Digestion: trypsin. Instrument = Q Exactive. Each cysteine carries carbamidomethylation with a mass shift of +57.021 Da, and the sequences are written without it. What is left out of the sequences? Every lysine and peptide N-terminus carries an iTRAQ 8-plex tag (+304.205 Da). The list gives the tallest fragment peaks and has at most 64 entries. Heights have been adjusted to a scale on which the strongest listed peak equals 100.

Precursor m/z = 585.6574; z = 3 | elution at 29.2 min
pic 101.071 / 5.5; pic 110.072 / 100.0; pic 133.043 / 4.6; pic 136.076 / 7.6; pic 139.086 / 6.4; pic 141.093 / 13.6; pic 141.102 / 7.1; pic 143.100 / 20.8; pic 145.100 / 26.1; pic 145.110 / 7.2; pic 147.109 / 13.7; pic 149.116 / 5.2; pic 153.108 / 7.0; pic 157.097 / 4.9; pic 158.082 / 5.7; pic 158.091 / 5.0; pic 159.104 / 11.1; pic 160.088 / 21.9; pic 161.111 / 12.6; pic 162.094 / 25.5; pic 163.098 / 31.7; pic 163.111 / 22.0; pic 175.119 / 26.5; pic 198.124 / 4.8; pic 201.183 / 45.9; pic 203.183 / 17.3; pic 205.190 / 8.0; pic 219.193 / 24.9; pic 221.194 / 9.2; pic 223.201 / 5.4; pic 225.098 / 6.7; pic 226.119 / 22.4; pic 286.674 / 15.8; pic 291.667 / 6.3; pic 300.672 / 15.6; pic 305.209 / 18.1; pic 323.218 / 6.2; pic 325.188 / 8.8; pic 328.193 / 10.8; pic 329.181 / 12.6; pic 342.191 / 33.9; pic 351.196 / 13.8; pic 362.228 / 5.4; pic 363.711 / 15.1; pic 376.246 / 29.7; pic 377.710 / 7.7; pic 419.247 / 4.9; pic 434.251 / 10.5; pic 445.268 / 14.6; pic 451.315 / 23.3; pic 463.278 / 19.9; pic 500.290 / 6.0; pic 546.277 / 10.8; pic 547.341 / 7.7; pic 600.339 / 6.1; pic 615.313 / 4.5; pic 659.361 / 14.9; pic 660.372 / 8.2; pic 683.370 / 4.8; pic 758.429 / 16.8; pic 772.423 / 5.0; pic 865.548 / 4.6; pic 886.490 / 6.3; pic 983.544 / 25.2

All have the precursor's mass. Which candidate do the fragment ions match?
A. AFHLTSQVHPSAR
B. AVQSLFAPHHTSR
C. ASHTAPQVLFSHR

C, i.e. ASHTAPQVLFSHR. Matched b and y ions: 3 for A, 2 for B and 12 for C.

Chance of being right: 0.99
Peak labels: 101.071 [Imm-Q], 110.072 [Imm-H], 158.091 [y1-NH3], 175.119 [y1], 291.667 [b3-H2O 2+], 300.672 [b3 2+], 325.188 [PQV internal], 342.191 [b4-H2O 2+], 351.196 [b4 2+], 376.246 [b1], 377.710 [b5-H2O 2+], 445.268 [b2-H2O], 463.278 [b2], 546.277 [y4], 600.339 [b3], 659.361 [y5], 683.370 [b4-H2O], 758.429 [y6], 772.423 [b5], 886.490 [y7], 983.544 [y8]